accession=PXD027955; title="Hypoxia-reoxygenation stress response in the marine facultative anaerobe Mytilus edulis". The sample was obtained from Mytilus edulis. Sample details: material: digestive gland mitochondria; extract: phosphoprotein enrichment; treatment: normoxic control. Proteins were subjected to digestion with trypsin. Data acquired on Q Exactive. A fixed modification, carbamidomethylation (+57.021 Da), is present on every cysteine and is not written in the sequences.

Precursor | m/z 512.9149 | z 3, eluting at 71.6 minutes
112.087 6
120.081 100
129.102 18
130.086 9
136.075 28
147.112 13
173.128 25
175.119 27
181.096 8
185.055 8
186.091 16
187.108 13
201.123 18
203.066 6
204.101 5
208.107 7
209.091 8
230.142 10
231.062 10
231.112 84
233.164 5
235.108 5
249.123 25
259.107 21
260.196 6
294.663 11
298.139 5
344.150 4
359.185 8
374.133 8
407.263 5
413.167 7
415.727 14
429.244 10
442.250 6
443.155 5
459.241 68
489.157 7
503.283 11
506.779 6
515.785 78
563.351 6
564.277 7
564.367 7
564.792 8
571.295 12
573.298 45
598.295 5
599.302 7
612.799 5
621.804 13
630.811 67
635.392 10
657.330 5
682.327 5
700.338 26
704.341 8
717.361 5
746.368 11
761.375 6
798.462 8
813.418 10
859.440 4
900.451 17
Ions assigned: 112.087 immonium R-NH3, 120.081 immonium F, 173.128 int. LS-CO, 175.119 y1, 201.123 int. LS, 203.066 int. DD-CO, 230.142 y3^2+, 231.062 int. DD, 249.123 a2, 259.107 b2-H2O, 294.663 y4^2+, 359.185 y5^2+, 374.133 b3-H2O, 415.727 y6^2+, 442.250 y3-NH3, 459.241 y7^2+, 489.157 b4-H2O, 506.779 y8-H2O^2+, 515.785 y8^2+, 571.295 y4-NH3, 573.298 y9^2+, 621.804 y10-H2O^2+, 630.811 y10^2+, 700.338 y5-NH3, 704.341 y11^2+, 717.361 y5, 813.418 y6-NH3, 900.451 y7-NH3
Proposed sequence: EFDDLSIEEQRR [almost certain, 99%]
Precursor error: +0.8 ppm
Intensity explained: 64%
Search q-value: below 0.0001